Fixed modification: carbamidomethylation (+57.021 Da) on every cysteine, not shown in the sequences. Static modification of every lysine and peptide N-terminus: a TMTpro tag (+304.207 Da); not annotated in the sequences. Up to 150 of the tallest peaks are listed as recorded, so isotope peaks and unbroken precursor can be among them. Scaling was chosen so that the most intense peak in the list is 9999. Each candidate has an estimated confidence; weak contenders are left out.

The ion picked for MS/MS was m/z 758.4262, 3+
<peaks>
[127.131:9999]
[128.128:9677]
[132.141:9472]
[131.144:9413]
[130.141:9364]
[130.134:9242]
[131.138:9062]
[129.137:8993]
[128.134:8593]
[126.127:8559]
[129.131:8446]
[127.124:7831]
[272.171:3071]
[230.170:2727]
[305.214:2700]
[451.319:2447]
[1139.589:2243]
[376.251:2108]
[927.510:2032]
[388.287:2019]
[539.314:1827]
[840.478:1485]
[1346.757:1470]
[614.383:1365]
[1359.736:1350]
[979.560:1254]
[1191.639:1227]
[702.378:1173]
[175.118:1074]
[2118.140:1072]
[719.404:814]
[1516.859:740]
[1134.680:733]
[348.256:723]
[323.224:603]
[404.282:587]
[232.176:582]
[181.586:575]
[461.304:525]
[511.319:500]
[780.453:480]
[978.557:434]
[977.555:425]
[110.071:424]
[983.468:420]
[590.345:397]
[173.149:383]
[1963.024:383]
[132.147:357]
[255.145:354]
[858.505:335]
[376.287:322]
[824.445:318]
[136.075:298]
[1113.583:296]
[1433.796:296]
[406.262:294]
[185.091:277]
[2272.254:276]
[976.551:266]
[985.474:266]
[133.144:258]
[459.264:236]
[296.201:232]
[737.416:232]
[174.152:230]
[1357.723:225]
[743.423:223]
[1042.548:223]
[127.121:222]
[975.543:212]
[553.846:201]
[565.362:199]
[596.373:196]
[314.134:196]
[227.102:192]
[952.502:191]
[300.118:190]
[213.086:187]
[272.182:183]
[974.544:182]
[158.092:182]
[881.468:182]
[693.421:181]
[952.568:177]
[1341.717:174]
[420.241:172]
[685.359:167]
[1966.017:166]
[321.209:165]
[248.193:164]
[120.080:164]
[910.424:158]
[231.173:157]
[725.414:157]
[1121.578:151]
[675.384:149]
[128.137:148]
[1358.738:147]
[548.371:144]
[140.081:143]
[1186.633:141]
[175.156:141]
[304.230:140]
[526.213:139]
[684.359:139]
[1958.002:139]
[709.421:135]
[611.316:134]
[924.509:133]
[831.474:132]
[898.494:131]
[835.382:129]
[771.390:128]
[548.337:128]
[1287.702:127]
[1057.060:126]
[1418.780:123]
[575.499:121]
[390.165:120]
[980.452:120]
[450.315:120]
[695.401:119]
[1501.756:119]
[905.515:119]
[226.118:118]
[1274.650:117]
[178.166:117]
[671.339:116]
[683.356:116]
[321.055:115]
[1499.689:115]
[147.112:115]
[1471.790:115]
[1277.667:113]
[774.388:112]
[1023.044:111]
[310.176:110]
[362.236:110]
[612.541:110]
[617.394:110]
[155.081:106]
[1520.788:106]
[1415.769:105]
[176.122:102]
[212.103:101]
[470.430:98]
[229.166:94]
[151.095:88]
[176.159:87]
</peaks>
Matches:
  AYYKPDSPEYK (confidence 99%)
Share of listed intensity explained: 79% | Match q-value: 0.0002 | From protein: Protein polybromo-1 (Pbrm1, Q8BSQ9) | Location: 125-135 | Precursor neutral mass: 2272.257 Da | Residues the ladder does not order: P5-D6
Interpreted peaks: [(126.127, "reporter"), (127.121, "reporter"), (127.124, "reporter"), (127.131, "reporter"), (128.128, "reporter"), (128.134, "reporter"), (128.137, "reporter"), (129.131, "reporter"), (129.137, "reporter"), (130.134, "reporter"), (130.141, "reporter"), (131.138, "reporter"), (131.144, "reporter"), (132.141, "reporter"), (132.147, "reporter"), (133.144, "reporter"), (136.075, "immonium Y"), (300.118, "int. PDS"), (305.214, "tag ion"), (314.134, "int. SPE"), (348.256, "a1"), (376.251, "b1"), (390.165, "int. PEY"), (451.319, "y1"), (511.319, "a2"), (526.213, "int. PDSPE"), (539.314, "b2"), (596.373, "y2-18"), (614.383, "y2"), (702.378, "b3"), (725.414, "y3-18"), (743.423, "y3"), (840.478, "y4"), (927.510, "y5"), (1121.578, "y7-18"), (1134.680, "b4"), (1139.589, "y7"), (1346.757, "b6"), (1415.769, "b7-18"), (1433.796, "b7")]
Further peaks fit a co-eluting peptide: VGEFSGANK (2+), giving b2 461.304, y2 565.362, b3 590.345, y4 693.421, b4 737.416, y5 780.453, b5 824.445, b6 881.468, b7 952.502, y8 1113.583

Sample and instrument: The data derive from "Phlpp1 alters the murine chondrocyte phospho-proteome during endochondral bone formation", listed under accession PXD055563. Derived from Mus musculus. Experimental condition: material: chondrocytes; extract: total protein (unenriched); fraction: 10. The protein sample was treated with trypsin for digestion. Data were collected on Orbitrap Fusion Lumos.